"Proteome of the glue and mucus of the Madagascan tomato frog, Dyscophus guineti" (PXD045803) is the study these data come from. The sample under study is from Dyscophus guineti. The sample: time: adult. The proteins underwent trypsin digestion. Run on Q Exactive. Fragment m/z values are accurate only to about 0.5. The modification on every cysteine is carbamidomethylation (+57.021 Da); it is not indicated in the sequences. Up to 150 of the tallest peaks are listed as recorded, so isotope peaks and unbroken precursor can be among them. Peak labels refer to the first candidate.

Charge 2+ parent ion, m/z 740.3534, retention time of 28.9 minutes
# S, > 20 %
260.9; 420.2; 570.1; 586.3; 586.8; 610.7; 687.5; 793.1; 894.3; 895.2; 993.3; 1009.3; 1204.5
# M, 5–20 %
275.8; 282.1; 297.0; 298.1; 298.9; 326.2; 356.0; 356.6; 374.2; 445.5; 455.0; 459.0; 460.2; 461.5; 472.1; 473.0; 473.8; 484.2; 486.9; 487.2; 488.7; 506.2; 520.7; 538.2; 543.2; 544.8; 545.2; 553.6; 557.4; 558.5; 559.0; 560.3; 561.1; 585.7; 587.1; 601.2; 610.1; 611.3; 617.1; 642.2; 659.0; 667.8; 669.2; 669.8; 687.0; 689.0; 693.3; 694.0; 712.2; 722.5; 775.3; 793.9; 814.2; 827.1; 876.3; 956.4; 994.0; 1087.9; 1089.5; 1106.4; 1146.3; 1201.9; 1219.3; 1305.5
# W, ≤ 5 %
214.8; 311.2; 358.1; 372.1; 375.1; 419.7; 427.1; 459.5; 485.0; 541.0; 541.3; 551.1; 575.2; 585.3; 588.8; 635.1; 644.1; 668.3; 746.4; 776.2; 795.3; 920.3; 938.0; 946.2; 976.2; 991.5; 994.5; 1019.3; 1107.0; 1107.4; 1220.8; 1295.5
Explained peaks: 275.8 y2, 506.2 y4, 635.1 y5, 793.1 y7, 894.3 y8, 993.3 y9, 1106.4 y10, 553.6 y10^2, 1219.3 y11, 610.7 y11^2, 260.9 b2, 374.2 b3, 487.2 b4, 586.3 b5, 687.5 b6, 1204.5 b11, 1305.5 b12, 876.3 y8-18, 356.0 b3-18, 669.2 b6-18, 956.4 b9-18, 375.1 b3 isotope, 793.9 y7 isotope, 895.2 y8 isotope
Best candidate: MELLVTGTEDDTR - near certain, 99%
Mods: none
Chemical formula: C60H102N16O25S
Calculated monoisotopic mass: 1478.6923 Da
Precursor mass error: -0.0 ppm
Intensity explained: 45%
Bond coverage: 9 of 12
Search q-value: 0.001
Measured neutral mass: 1478.692 Da
Residues the ladder does not order: M1-E2, G7-T8